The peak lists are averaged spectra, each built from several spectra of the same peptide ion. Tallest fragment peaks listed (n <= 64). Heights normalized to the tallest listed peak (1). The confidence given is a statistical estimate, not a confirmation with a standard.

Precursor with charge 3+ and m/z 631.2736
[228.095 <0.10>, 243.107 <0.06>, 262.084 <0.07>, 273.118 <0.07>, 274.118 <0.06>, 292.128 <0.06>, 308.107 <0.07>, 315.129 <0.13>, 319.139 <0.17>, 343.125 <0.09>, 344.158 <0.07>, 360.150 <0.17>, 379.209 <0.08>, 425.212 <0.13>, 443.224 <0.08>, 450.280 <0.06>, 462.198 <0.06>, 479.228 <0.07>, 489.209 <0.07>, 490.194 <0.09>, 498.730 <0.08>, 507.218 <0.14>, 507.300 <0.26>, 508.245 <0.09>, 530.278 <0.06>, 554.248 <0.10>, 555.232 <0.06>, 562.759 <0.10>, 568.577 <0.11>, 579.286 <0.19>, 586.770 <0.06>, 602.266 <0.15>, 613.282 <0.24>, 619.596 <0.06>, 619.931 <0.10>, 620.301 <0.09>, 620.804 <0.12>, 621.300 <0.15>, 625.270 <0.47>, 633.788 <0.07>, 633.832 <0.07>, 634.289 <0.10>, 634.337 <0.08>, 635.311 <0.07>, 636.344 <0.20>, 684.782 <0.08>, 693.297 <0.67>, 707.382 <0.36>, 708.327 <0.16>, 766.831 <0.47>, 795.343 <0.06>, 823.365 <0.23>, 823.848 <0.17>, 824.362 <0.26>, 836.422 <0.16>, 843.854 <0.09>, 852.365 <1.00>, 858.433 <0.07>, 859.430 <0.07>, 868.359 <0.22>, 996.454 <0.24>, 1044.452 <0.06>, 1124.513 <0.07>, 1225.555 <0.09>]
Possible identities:
1) STGNFC[+57.0215]TQC[+57.0215]EAEGFRK, 99%
Theoretical neutral mass: 1890.7989 Da
Explained intensity: 69%
Bond coverage: 13 of 15
Order taken from the database: F14-K16
Peak labels: {"y3": 450.280, "y4": 507.300, "y5": 636.344, "y6": 707.382, "y7": 836.422, "y8": 996.454, "y8++": 498.730, "y9": 1124.513, "y9++": 562.759, "y10": 1225.555, "y10++": 613.282, "y11++": 693.297, "y12++": 766.831, "y13++": 823.848, "y14++": 852.365, "y14+++": 568.577, "y15+++": 602.266, "b4": 360.150, "b5": 507.218, "y9-NH3++": 554.248, "y11-NH3++": 684.782, "y14-NH3++": 843.854, "b3-H2O": 228.095, "b4-NH3": 343.125, "b5-H2O": 489.209, "b5-NH3": 490.194, "a5": 479.228, "precursor-H2O+++": 625.270, "internal C[+57.0215]T": 262.084, "internal TGN": 273.118, "internal FC[+57.0215]": 308.107, "internal GNF": 319.139, "y13++ 13C": 824.362}

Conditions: The sample analysed here came from Zea mays. Fragmented by CID.